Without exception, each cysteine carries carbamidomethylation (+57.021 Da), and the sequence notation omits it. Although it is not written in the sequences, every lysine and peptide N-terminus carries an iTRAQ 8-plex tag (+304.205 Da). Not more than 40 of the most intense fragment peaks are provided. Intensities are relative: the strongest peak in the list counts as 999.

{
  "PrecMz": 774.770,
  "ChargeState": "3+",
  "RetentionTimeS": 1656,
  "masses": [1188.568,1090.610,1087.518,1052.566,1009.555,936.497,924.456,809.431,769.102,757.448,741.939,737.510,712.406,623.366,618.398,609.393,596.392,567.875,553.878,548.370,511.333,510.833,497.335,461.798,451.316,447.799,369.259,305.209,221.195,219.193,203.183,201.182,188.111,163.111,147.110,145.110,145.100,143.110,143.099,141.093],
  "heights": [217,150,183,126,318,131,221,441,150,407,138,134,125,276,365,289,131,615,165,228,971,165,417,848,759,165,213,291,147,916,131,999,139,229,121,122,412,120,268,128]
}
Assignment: KGQVITYDGEGDK
How sure: confident, 99%
Modified residues: only the fixed ones | Bonds covered: 9 of 12 | Neutral mass: 2321.288 Da
Peak identities: b4++ 511.333, b3++ 461.798, y1+ 451.316, b5++ 567.875, y5+ 809.431, b8++ 757.448, b6++ 618.398, tag ion 305.209, b6-H2O++ 609.393, y3+ 623.366, y6+ 924.456, y8+ 1188.568, b1++ 369.259, y7+ 1087.518, prec-NH3+++ 769.102, b1+ 737.510, b12++ 936.497

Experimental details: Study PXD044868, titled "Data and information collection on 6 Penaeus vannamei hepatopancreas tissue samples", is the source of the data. Sample species: Penaeus vannamei. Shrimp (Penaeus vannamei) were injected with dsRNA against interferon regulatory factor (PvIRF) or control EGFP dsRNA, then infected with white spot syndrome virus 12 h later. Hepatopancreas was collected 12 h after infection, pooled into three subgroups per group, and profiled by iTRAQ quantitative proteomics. The sample: material: hepatopancreas; treatment: white spot syndrome virus infection; time: 12 h post infection. Peptides were produced with trypsin as the protease. MS used: Q Exactive HF.